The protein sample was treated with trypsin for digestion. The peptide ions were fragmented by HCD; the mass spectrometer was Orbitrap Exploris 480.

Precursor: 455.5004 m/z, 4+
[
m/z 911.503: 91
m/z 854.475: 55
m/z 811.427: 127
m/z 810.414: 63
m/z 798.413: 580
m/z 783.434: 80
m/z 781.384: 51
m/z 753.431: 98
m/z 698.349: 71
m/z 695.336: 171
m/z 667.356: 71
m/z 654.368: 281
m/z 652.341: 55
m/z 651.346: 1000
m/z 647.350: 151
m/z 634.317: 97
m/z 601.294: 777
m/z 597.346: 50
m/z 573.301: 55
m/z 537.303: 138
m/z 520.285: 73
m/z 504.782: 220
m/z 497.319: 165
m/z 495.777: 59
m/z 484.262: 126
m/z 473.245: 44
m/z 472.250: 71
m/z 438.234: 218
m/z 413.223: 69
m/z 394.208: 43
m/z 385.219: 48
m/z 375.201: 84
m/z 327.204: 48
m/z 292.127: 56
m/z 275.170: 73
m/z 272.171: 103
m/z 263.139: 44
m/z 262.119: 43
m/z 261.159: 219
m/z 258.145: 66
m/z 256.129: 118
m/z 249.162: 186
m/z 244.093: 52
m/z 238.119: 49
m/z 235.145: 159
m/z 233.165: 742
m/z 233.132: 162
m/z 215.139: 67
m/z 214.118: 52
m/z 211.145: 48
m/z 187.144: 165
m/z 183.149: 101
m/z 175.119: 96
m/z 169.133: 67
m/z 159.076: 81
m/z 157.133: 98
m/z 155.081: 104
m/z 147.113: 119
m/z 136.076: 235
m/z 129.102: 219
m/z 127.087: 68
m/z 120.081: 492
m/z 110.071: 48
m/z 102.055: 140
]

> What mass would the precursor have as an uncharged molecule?
1817.972 Da. Working: subtract the proton mass 1.00728 from the m/z, then multiply by 4.

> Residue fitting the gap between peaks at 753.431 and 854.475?
Observed difference: 101.044. Matching residue: threonine (T). Residue mass: 101.048.

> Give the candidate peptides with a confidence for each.
RLDSEPLPGTVGIAHTR, 99%

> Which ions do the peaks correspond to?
{"601.294": "b5", "654.368": "y6", "504.782": "y10 2+", "102.055": "immonium E", "811.427": "b7", "484.262": "y4", "256.129": "internal-PGT", "753.431": "y7", "175.119": "y1", "911.503": "y9", "783.434": "a7", "698.349": "b6", "472.250": "b4", "413.223": "y3", "127.087": "b2-NH3 2+", "258.145": "internal-GTV", "495.777": "y10-H2O 2+", "854.475": "y8", "573.301": "a5", "597.346": "y5", "238.119": "internal-PGT-H2O", "110.071": "immonium H", "385.219": "b3"}
Further peaks fit a co-eluting peptide: LFNVYQK (2+, m/z 456.25): y1 147.113, b2 261.159, y2 275.170, b3 375.201, y3 438.234, y4 537.303, y5 651.346, y6 798.413